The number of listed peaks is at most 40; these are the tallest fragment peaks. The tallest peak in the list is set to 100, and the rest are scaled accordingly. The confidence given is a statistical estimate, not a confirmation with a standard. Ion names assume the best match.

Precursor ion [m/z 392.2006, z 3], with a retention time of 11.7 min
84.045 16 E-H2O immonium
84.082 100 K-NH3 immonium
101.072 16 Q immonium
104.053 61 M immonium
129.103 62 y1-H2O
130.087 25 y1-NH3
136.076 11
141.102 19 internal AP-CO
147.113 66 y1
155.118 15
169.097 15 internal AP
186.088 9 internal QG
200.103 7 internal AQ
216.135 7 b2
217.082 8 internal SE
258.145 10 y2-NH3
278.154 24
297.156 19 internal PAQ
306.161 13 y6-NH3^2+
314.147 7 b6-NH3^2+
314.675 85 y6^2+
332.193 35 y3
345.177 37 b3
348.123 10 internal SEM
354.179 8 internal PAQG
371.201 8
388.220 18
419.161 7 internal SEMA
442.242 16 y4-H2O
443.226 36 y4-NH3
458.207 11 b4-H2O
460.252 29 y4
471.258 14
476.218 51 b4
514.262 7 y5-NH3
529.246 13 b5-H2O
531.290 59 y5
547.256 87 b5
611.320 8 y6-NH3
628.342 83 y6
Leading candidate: KSEMAPAQGQK 0.99
Calculated mass: 1173.5812 Da | Explained intensity: 92% | Cleavages seen: 8 of 10 | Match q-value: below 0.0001 | Species: Mus musculus

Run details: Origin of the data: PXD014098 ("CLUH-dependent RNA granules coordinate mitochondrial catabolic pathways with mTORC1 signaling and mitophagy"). The origin of the sample is Mus musculus. Proteins extracted in 4% SDS, acetone precipitated, reduced/alkylated, LysC/trypsin digested, SDB-RPS StageTip desalted; Easy nLC 1000 with 50 cm C18 column, 240 min gradient, Q Exactive Plus DDA top10 HCD; MaxQuant LFQ. Recorded for this sample: material: primary hepatocytes; genotype: liver-specific Cluh knockout. The enzyme used for digestion was trypsin. Fragmentation used: HCD.